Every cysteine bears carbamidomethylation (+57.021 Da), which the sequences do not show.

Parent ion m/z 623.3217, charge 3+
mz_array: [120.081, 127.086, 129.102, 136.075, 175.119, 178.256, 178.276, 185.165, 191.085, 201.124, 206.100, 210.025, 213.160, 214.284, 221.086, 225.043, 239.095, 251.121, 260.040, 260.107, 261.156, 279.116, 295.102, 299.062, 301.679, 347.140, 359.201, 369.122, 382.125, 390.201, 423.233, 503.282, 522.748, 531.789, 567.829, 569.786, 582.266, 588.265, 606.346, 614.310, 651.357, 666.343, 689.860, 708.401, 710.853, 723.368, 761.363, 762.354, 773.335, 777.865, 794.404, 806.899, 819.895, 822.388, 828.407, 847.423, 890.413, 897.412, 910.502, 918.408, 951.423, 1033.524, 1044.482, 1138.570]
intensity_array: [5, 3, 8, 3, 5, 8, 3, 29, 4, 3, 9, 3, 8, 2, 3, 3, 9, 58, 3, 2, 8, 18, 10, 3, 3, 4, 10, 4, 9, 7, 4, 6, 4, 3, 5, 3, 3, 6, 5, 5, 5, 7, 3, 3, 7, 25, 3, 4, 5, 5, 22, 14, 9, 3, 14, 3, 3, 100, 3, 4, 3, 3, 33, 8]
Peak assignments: 723.368: b(13)++, 806.899: y(14)++, 1138.570: y(10), 120.081: imm F, 175.119: y(1), 423.233: y(3), 569.786: y(10)++, 847.423: b(15)++
ID: (+43.01)-VISMQKGGNMKEVFTR (20%) / VISMQK(+43.01)GGNMKEVFTR (5%) / anything else (75%)
Too few site-determining ions to place the modification firmly.

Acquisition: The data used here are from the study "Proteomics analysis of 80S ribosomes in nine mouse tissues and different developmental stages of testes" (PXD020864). Organism: Mus musculus. Proteins were cut into peptides with trypsin. The instrument was Orbitrap Fusion Lumos, and the fragmentation method was HCD.